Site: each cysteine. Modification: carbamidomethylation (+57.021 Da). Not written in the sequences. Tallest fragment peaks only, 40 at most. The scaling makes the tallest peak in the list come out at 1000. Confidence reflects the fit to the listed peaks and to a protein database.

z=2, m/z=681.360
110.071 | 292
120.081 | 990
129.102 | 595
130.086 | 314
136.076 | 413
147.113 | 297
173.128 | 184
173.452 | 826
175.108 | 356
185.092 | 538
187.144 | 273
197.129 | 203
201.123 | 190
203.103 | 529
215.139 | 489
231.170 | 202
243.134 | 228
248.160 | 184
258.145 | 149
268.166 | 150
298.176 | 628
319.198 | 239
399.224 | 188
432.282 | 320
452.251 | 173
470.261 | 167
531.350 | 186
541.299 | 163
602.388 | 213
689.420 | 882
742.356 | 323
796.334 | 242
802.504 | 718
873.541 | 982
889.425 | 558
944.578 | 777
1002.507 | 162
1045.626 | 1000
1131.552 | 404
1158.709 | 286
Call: KGDAAPMAFLELV
Confidence: very likely, 90%
Competing matches: none
Modified residues: none | Chemical formula: C62H100N14O18S | Neutral mass: 1360.705 Da
Assigned peaks:
120.081 → Imm-F
231.170 → y2
742.356 → b8
889.425 → b9
1002.507 → b10
1131.552 → b11
Likely co-fragmented peptide: TTLTAAISAVLATK (2+), giving y1 147.113, b2 203.103, y2 248.160, y3 319.198, y4 432.282, y5 531.350, y6 602.388, y7 689.420, y8 802.504, y9 873.541, y10 944.578, y11 1045.626, y12 1158.709

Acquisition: The study covers Sulfurospirillum multivorans and Sulfurospirillum cavolei NBRC 109482. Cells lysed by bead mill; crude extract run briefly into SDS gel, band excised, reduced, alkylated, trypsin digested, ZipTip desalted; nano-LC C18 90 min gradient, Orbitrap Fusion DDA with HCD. The sample: material: cells; extract: crude extract, short SDS gel cleanup. The protein sample was treated with trypsin for digestion. The spectra come from Orbitrap Fusion, and fragmentation was by HCD.